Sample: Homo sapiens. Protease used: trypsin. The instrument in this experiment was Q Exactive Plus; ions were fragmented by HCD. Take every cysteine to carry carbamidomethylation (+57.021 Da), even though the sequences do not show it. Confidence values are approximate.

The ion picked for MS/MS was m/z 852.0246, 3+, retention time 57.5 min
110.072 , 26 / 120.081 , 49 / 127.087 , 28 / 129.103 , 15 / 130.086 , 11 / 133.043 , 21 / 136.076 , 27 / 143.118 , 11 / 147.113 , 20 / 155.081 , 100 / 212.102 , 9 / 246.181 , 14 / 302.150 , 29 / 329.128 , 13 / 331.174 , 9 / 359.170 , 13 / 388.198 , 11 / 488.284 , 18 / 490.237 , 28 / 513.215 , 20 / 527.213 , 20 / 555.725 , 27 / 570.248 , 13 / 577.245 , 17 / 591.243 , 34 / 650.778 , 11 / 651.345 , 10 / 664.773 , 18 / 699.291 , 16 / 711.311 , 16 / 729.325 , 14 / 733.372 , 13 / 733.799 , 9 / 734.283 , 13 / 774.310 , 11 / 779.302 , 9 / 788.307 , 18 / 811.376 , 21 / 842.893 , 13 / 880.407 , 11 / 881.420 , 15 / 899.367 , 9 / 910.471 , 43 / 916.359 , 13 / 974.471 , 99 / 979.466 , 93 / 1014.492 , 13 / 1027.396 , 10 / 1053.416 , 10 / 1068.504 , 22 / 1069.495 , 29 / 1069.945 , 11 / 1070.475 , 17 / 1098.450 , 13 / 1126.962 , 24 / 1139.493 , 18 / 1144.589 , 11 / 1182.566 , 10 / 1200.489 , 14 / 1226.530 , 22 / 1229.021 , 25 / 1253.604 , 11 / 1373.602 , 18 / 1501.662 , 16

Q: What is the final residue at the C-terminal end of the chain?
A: That is lysine (K).

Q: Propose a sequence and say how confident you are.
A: PGFGGPNCEHGAFSCPACYNQVK
Estimated probability: 0.99

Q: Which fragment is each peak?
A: imm(H) at 110.07, imm(F) at 120.08, a2 at 127.09, y1-H2O at 129.10, y1-NH3 at 130.09, imm(C(cam)) at 133.04, imm(Y) at 136.08, y1 at 147.11, b2 at 155.08, int(PN) at 212.10, y2 at 246.18, b3 at 302.15, int(CPA) at 329.13, a4 at 331.17, b4 at 359.17, y4 at 488.28, y8 2+ at 490.24, b10 2+ at 527.21, b11 2+ at 555.73, y9 2+ at 570.25, b12 2+ at 591.24, y5 at 651.35, b13 2+ at 664.77, b14-H2O 2+ at 699.29, b15-H2O 2+ at 779.30, b15 2+ at 788.31, y6 at 811.38, b9 at 916.36, y8 at 979.47, b10 at 1053.42, y18 2+ at 1069.95, y19 2+ at 1098.45, y20 2+ at 1126.96, y9 at 1139.49, y21 2+ at 1200.49, y10 at 1226.53, y22 2+ at 1229.02, y11 at 1373.60, y13 at 1501.66

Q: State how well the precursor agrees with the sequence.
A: We calculate m/z 852.0281, so the error is -4.1 ppm.